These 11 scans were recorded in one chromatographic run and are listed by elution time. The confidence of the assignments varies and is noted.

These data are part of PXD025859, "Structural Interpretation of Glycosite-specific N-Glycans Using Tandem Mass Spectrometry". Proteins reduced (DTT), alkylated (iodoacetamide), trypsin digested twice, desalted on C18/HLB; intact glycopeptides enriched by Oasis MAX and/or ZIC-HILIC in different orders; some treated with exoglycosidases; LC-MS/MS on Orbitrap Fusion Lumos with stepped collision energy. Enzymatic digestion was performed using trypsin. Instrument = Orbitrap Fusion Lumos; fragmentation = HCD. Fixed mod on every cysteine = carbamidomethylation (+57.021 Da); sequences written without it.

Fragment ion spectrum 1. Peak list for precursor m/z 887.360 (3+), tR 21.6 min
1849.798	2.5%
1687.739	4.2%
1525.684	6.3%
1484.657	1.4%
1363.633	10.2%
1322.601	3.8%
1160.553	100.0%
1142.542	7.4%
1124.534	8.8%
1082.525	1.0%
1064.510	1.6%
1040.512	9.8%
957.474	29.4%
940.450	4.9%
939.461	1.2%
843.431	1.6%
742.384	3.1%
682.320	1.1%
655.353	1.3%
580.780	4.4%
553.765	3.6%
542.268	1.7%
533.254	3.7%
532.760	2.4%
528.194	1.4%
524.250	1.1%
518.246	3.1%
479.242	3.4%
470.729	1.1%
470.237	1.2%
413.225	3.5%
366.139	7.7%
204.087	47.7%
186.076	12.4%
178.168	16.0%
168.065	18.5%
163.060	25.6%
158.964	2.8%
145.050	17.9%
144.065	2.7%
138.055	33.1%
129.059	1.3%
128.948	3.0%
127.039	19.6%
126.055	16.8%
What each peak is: {"y3 +HTR": 413.225, "y4 +E": 542.268, "y5 +L": 655.353, "y6 +S": 742.384, "y7 +T": 843.431, "b6": 682.320, "HexNAc fragment": 138.055, "HexNAc fragment": 144.065, "HexNAc-2H2O": 168.065, "HexNAc-H2O": 186.076, "HexNAc": 204.087, "HexHexNAc": 366.139, "Y0++": 479.242, "Hex2HexNAc": 528.194, "Y1++": 580.780, "Y0": 957.474, "Y1": 1160.553, "Y2": 1363.633, "Y3": 1525.684, "Y4": 1687.739, "Y5": 1849.798}
ID: N[+1702.5813]TSLEHTR, probability 0.90
Calculated mass: 2659.0489 Da; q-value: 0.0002; Order not fixed by the main ion series: T7-R8

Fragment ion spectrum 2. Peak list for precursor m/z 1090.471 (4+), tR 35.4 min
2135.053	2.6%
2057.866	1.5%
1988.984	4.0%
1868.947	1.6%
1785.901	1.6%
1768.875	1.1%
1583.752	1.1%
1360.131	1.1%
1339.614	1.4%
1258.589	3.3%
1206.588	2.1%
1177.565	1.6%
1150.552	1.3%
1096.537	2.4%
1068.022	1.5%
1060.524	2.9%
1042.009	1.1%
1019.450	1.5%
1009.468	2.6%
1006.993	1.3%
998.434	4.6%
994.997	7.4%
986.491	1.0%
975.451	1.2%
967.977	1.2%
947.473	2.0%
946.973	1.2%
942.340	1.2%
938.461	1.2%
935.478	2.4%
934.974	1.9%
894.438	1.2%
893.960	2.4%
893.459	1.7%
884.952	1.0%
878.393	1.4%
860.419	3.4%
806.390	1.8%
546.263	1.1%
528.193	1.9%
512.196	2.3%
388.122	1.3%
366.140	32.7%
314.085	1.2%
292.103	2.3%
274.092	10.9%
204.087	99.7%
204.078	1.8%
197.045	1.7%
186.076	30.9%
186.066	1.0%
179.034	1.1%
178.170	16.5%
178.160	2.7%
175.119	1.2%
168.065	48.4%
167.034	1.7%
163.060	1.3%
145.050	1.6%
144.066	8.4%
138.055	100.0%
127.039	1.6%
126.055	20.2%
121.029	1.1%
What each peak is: {"y1 +R": 175.119, "y5": 546.263, "y9": 860.419, "y10 +D": 975.451, "b16++": 806.390, "HexNAc fragment": 138.055, "HexNAc fragment": 144.066, "HexNAc-2H2O": 168.065, "HexNAc-H2O": 186.076, "HexNAc": 204.087, "NeuAc-H2O": 274.092, "NeuAc": 292.103, "HexHexNAc": 366.140, "HexHexNAcFuc": 512.196, "Hex2HexNAc": 528.193, "Y0++": 893.459, "Y1++": 994.997, "Y1+Fuc++": 1068.022, "Y2++": 1096.537, "Y3++": 1177.565, "Y4++": 1258.589, "Y5++": 1339.614, "Y0": 1785.901, "Y1": 1988.984, "Y1+Fuc": 2135.053, "Y0++ 13C": 893.960}
ID: IKTPEKNDTAAAGQGER plus an N-glycan near 2571 Da; its composition is open, taking the precursor as the M+2 isotope peak, probability 0.90

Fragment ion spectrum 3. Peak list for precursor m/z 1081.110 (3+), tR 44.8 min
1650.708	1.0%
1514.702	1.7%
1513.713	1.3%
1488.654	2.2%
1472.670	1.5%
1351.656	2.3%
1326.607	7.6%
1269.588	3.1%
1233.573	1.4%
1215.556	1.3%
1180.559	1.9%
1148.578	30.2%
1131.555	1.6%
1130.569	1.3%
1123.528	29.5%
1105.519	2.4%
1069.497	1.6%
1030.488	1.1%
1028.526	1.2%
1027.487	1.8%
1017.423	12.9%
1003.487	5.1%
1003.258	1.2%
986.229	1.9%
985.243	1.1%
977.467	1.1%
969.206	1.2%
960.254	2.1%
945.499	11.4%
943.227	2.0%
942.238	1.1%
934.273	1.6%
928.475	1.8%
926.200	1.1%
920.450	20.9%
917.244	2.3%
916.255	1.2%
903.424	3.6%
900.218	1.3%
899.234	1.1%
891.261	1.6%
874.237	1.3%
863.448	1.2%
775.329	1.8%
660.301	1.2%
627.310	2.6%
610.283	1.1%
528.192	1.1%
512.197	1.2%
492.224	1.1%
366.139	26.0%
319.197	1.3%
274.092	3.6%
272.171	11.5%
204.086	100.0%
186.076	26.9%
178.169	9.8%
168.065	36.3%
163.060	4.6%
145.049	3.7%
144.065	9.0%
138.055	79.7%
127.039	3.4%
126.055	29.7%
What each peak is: no assignments
ID: no peptide assigned

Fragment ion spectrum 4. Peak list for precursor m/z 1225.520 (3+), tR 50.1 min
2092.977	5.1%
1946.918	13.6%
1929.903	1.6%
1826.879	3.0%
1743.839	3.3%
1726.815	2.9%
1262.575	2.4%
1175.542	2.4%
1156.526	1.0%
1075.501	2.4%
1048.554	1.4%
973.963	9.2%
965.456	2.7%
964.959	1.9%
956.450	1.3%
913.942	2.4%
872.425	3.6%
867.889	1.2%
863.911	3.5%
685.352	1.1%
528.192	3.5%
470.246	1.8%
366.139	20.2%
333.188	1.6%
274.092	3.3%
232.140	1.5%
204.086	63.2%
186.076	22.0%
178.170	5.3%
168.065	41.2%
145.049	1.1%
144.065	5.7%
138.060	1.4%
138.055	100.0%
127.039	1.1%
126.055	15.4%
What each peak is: {"y2 +GR": 232.140, "y3 +T": 333.188, "y4 +H": 470.246, "b6": 685.352, "HexNAc fragment": 138.055, "HexNAc fragment": 144.065, "HexNAc-2H2O": 168.065, "HexNAc-H2O": 186.076, "HexNAc": 204.086, "HexHexNAc": 366.139, "Hex2HexNAc": 528.192, "Y0++": 872.425, "Y1++": 973.963, "Y2++": 1075.501, "Y3++": 1156.526, "Y0": 1743.839, "Y1": 1946.918, "Y1+Fuc": 2092.977}
ID: VLTNQESPYQN[+1930.6923]HTGR, probability 0.90
Calculated mass: 3673.5260 Da; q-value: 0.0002; Order not fixed by the main ion series: V1-E6, S7-N11, G14-R15

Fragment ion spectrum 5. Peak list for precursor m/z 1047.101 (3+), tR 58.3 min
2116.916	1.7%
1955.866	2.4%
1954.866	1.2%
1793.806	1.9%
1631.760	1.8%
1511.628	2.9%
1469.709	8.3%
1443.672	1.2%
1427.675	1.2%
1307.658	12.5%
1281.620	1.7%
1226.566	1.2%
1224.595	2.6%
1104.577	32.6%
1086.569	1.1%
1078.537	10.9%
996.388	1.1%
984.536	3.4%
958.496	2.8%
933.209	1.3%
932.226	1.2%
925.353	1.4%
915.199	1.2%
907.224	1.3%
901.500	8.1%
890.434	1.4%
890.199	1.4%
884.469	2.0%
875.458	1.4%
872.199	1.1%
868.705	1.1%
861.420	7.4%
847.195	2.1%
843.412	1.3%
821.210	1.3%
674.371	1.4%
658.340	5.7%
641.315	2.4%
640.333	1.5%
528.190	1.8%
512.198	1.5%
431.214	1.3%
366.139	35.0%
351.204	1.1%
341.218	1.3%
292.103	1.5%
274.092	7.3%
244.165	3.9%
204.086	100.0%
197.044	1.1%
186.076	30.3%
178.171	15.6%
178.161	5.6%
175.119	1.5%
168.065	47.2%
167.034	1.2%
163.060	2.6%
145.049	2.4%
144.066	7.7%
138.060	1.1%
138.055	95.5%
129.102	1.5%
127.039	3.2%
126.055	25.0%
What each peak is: {"y2 +PK": 244.165, "y6": 674.371, "b3 +LNL": 341.218, "b6 +TTD": 658.340, "y1-H2O": 129.102, "b6-H2O": 640.333, "b6-NH3": 641.315, "HexNAc fragment": 138.055, "HexNAc fragment": 144.066, "HexNAc-2H2O": 168.065, "HexNAc-H2O": 186.076, "HexNAc": 204.086, "NeuAc-H2O": 274.092, "NeuAc": 292.103, "HexHexNAc": 366.139, "Hex2HexNAc": 528.190, "Y0": 901.500, "Y1": 1104.577, "Y2": 1307.658, "Y3": 1469.709, "Y4": 1631.760, "Y5": 1793.806, "int LTTD": 431.214}
ID: LNLTTDPK plus an N-glycan near 2238 Da; its composition is open, probability 0.90

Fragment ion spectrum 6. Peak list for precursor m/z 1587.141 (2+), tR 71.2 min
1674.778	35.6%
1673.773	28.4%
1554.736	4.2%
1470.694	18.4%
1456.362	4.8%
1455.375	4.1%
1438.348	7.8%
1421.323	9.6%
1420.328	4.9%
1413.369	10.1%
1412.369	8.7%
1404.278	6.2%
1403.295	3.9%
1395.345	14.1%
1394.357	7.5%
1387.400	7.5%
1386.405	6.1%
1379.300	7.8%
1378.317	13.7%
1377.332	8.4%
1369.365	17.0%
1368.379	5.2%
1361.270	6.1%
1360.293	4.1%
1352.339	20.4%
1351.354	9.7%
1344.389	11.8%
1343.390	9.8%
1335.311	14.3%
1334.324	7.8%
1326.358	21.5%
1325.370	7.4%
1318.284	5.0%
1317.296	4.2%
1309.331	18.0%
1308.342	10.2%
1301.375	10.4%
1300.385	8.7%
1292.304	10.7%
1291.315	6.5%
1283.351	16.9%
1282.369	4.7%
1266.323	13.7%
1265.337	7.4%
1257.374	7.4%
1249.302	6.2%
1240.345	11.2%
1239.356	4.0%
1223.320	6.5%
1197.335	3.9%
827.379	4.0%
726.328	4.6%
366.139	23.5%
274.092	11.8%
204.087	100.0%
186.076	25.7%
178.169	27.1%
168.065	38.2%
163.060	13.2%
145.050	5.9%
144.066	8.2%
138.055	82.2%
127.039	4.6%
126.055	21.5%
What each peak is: no assignments
ID: unassigned

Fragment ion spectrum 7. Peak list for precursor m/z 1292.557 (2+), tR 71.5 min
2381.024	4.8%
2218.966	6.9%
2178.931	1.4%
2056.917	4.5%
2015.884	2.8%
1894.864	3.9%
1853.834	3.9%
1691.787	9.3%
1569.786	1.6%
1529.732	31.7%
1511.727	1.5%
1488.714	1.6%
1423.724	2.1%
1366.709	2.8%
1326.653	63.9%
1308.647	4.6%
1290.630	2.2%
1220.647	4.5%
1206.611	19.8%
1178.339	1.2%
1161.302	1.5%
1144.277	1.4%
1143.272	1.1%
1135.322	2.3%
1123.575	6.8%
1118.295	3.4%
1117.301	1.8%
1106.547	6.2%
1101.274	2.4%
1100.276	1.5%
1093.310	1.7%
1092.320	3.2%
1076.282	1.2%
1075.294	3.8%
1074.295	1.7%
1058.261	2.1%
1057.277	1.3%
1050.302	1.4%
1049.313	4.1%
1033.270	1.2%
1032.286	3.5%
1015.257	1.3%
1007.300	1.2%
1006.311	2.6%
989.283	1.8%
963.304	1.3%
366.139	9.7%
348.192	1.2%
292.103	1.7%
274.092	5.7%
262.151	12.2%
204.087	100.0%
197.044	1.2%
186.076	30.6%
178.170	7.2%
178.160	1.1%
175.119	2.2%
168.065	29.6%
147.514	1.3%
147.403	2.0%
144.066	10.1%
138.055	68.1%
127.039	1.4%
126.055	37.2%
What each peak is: {"y1 +R": 175.119, "y2 +S": 262.151, "b3 +LAY": 348.192, "HexNAc fragment": 138.055, "HexNAc fragment": 144.066, "HexNAc-2H2O": 168.065, "HexNAc-H2O": 186.076, "HexNAc": 204.087, "HexHexNAc": 366.139, "Y0": 1123.575, "Y1": 1326.653, "Y2": 1529.732, "Y3": 1691.787, "Y4": 1853.834, "Y5": 2015.884}
ID: LAYATINDSR, glycosylated (about 1461 Da of glycan, composition uncertain), probability 0.90

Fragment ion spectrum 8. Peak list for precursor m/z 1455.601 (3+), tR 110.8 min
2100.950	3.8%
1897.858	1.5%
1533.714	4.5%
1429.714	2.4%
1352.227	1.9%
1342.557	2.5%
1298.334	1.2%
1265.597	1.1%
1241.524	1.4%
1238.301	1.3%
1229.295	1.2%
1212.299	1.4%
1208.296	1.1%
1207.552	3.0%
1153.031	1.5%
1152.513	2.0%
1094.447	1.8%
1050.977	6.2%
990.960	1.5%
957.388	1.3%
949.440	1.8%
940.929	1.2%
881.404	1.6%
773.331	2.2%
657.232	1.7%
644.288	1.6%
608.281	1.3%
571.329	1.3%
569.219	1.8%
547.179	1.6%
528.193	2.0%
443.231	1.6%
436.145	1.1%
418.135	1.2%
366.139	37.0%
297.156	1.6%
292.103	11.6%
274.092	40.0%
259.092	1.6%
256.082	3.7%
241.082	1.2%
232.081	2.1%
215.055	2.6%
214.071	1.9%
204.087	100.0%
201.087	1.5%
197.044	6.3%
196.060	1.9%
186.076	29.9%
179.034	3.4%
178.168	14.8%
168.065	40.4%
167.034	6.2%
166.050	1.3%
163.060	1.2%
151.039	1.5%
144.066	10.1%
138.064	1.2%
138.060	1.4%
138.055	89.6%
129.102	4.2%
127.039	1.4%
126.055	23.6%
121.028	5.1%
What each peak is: {"y8": 957.388, "y9 +H": 1094.447, "y10 +F": 1241.524, "y11 +T": 1342.557, "b5": 443.231, "y1-H2O": 129.102, "HexNAc fragment": 138.055, "HexNAc fragment": 144.066, "HexNAc-2H2O": 168.065, "HexNAc-H2O": 186.076, "HexNAc": 204.087, "HexHexNAc": 366.139, "Hex2HexNAc": 528.193, "Y0++": 949.440, "Y1++": 1050.977, "Y2++": 1152.513, "Y0": 1897.858, "Y1": 2100.950}
ID: GNGTLITFHSAFQCCGK with an N-glycan of about 2467 Da, composition not settled, probability 0.90

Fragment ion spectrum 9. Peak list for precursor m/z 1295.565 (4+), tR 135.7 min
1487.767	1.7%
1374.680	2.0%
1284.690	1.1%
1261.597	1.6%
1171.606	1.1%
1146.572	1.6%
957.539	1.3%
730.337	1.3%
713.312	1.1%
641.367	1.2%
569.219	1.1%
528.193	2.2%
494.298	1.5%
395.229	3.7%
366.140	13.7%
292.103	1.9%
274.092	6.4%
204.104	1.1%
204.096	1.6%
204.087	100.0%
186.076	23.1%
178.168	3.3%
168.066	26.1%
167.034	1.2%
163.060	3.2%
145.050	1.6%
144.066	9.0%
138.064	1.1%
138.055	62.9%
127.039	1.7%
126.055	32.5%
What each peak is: no assignments
ID: no reliable match

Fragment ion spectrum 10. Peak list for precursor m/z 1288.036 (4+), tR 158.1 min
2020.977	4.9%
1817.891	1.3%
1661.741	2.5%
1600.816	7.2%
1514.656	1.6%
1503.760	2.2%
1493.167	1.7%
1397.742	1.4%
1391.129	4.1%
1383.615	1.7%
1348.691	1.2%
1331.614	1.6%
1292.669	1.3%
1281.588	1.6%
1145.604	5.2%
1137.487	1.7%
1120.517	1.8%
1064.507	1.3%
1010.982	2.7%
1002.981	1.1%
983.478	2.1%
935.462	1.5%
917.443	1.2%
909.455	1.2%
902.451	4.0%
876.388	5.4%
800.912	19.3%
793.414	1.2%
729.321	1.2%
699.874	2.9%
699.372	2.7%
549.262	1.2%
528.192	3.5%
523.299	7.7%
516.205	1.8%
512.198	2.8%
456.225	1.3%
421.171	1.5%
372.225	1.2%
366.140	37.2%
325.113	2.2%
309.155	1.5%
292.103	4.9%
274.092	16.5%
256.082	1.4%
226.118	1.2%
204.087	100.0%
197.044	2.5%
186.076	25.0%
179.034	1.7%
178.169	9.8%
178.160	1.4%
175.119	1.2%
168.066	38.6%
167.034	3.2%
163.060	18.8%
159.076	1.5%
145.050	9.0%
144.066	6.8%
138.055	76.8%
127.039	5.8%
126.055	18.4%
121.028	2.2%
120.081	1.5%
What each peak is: {"y1 +R": 175.119, "y12": 1397.742, "y12++": 699.372, "b2 +SA": 159.076, "b4 +FD": 421.171, "b7 +PPN": 729.321, "b8 +F": 876.388, "HexNAc fragment": 138.055, "HexNAc fragment": 144.066, "HexNAc-2H2O": 168.066, "HexNAc-H2O": 186.076, "HexNAc": 204.087, "NeuAc-H2O": 274.092, "NeuAc": 292.103, "HexHexNAc": 366.140, "HexHexNAcFuc": 512.198, "Hex2HexNAc": 528.192, "Y0++": 909.455, "Y0": 1817.891, "Y1": 2020.977, "int PPN": 309.155, "int PPNF": 456.225, "imm. F": 120.081, "y12++ 13C": 699.874}
ID: SAFDPPNFPICLLGNR, glycosylated (about 3331 Da of glycan, composition uncertain), probability 0.90

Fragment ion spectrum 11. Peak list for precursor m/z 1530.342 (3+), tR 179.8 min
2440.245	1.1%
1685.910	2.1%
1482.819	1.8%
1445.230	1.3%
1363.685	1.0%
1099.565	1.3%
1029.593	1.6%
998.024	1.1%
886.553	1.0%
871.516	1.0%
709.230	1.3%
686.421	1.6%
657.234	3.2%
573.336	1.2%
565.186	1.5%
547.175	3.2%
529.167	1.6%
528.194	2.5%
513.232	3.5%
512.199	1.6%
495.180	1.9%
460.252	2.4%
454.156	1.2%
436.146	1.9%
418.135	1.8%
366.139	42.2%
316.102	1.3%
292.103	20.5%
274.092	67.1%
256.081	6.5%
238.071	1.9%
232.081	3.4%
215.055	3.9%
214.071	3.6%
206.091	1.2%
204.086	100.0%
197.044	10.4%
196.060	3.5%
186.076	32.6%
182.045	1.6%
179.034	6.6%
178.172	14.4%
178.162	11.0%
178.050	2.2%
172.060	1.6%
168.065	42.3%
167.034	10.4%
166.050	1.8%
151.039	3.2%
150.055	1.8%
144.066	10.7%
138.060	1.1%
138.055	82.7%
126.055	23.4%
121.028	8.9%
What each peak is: no assignments
ID: not identified